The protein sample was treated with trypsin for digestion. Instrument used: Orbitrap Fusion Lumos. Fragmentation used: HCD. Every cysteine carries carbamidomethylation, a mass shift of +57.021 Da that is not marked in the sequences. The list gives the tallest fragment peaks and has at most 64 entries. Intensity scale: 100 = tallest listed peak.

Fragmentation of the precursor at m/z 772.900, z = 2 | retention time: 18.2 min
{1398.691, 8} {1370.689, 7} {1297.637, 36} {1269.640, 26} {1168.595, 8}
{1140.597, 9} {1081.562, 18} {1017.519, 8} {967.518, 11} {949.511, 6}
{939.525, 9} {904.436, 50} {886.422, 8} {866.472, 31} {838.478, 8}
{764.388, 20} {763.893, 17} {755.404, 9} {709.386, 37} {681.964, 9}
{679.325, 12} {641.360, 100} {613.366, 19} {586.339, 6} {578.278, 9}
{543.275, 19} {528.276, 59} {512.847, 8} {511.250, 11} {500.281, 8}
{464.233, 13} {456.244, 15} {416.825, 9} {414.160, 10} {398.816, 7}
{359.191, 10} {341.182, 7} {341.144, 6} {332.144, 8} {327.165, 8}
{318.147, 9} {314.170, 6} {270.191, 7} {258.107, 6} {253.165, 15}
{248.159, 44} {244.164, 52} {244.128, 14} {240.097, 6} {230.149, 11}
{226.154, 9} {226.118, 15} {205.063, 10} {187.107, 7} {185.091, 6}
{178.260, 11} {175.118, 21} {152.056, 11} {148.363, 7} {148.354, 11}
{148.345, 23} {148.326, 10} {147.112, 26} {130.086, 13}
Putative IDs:
  LREEIPQTNSETK (almost certain)
Modifications: none
Molecular formula: C64H109N19O25
Matched intensity: 64%
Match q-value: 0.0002
Precursor neutral mass: 1543.785 Da
Order not shown by the fragments: L1-R2, P6-Q7
Fragment matches: 641.360 -> b(5), 528.276 -> b(4), 904.436 -> y(8), 248.159 -> y(2), 1297.637 -> b(11), 866.472 -> b(7), 147.112 -> y(1), 1269.640 -> a(11), 764.388 -> prec-NH3^2, 613.366 -> a(5), 1081.562 -> b(9), 763.893 -> prec-H2O^2, 226.118 -> PQ internal, 253.165 -> b(2)-NH3, 464.233 -> y(4), 130.086 -> y(1)-NH3, 679.325 -> y(6), 511.250 -> b(4)-NH3, 230.149 -> y(2)-H2O, 967.518 -> b(8), 359.191 -> y(3)-H2O, 1140.597 -> a(10), 578.278 -> y(5), 939.525 -> a(8), 1168.595 -> b(10), 886.422 -> y(8)-H2O, 327.165 -> PQT internal, 1017.519 -> y(9), 500.281 -> a(4), 1398.691 -> b(12), 838.478 -> a(7), 1370.689 -> a(12), 270.191 -> b(2), 949.511 -> b(8)-H2O